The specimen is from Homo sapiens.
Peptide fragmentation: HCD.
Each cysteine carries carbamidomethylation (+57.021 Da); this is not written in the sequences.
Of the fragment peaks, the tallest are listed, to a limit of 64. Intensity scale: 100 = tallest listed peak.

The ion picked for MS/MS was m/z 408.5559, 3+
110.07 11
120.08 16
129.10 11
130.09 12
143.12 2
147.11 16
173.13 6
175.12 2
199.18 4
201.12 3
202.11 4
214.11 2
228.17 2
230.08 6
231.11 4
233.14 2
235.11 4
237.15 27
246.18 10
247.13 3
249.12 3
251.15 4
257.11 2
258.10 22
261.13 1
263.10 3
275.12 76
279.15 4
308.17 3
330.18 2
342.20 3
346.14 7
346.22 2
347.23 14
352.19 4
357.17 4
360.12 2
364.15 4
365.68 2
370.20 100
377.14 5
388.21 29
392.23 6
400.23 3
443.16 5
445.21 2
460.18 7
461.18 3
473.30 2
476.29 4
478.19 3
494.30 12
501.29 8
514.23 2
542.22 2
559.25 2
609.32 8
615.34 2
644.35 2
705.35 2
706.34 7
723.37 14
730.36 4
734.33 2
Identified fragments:
- b3-H2O, 370.20
- b2, 275.12
- b3, 388.21
- y1, 147.11
- F immonium, 120.08
- y3, 347.23
- y6, 723.37
- y4, 494.30
- y1-NH3, 130.09
- H immonium, 110.07
- y1-H2O, 129.10
- y2, 246.18
- y5, 609.32
- b4, 501.29
- internal-DFT-H2O, 346.14
- y6-NH3, 706.34
- internal-TV-CO, 173.13
- internal-ND, 230.08
- internal-NDF, 377.14
- y4-H2O, 476.29
- b6, 730.36
- internal-DF-CO, 235.11
- internal-DFT, 364.15
- b6-NH3++, 357.17
- internal-FT-H2O, 231.11
- b4++, 251.15
- internal-NDFT, 478.19
- a2, 247.13
- b5++, 308.17
- internal-DF, 263.10
- internal-FT, 249.12
- internal-TV, 201.12
- b6++, 365.68
- y2-H2O, 228.17
- b2-H2O, 257.11
- a4, 473.30
- b5, 615.34
Best hit: HHLINDFTVK
ID confidence: confident
Also possible: none
Modified residues: none
Calculated mass: 1222.6459 Da
Matched intensity: 78%
Bonds covered: 8 of 9
Protein: C-terminal-binding protein 1 (CTBP1, Q13363)
Species: Homo sapiens
Observed mass: 1222.646 Da
Residues the ladder does not order: none